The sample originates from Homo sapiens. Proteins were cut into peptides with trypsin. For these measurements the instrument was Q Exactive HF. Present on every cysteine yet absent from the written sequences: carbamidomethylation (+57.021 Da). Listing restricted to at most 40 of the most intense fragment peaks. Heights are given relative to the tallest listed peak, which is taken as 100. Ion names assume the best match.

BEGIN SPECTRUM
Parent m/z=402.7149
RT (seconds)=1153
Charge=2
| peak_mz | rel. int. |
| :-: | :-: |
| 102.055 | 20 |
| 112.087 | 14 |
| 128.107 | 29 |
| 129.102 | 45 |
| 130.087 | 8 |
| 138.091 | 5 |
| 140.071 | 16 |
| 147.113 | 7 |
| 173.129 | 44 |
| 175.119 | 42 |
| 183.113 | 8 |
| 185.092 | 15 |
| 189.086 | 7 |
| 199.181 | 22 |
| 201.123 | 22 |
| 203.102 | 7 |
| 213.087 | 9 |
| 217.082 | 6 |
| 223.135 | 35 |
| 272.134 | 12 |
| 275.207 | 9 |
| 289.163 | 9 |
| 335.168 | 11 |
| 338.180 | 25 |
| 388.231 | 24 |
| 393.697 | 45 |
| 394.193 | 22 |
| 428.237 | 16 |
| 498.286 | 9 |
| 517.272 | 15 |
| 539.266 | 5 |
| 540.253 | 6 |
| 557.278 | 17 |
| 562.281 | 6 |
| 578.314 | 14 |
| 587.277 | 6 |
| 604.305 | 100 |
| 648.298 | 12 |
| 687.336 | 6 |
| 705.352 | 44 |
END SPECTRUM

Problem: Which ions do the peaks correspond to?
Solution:
y1+ +R 175.12
y2+ +N 289.16
y3+ +V 388.23
y4+ +E 517.27
y5+ +S 604.31
y6+ +T 705.35
b2+ +VT 201.12
y2-NH3+ 272.13
y5-NH3+ 587.28
y6-H2O+ 687.34
b2-H2O+ 183.11
a2+ 173.13
TS internal 189.09
SE internal 217.08
imm E 102.06
imm R-NH3 112.09

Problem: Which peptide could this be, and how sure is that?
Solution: VTSEVNR
Probability correct: 0.99

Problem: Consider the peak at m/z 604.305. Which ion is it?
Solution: m/z 604.305 is assigned as y5+, that is, the last 5 residues (SEVNR), charge 1+.

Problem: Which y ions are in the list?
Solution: y1, y2, y3, y4, y5 and y6.

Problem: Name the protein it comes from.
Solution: Flotillin-2 (FLOT2, Q14254), residues 391 to 397.